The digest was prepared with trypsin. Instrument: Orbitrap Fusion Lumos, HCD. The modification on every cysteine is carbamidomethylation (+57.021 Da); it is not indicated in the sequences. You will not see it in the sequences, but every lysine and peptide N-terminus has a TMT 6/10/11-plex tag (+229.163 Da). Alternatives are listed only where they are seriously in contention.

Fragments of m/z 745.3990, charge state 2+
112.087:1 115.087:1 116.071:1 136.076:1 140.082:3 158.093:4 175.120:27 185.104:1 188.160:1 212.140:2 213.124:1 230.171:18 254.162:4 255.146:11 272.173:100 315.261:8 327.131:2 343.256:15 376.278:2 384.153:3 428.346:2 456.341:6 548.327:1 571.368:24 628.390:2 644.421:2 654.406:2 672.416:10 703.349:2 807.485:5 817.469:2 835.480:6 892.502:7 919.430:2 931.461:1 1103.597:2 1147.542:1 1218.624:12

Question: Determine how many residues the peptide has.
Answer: Residue count: 11.

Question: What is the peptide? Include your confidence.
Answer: LIDTYGPNDPR
Chance of being right: 99%

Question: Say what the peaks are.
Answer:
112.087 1 imm(R-17)
115.087 1 unknown
116.071 1 unknown
136.076 1 imm(Y)
140.082 3 unknown
158.093 4 y1-17
175.120 27 y1
185.104 1 unknown
188.160 1 unknown
212.140 2 unknown
213.124 1 unknown
230.171 18 whole tag
254.162 4 y2-18
255.146 11 y2-17
272.173 100 y2
315.261 8 a1
327.131 2 int(PND)
343.256 15 b1
376.278 2 unknown
384.153 3 int(GPND)
428.346 2 a2
456.341 6 b2
548.327 1 unknown
571.368 24 b3
628.390 2 unknown
644.421 2 a4
654.406 2 b4-18
672.416 10 b4
703.349 2 unknown
807.485 5 a5
817.469 2 b5-18
835.480 6 b5
892.502 7 b6
919.430 2 y8
931.461 1 unknown
1103.597 2 b8
1147.542 1 y10
1218.624 12 b9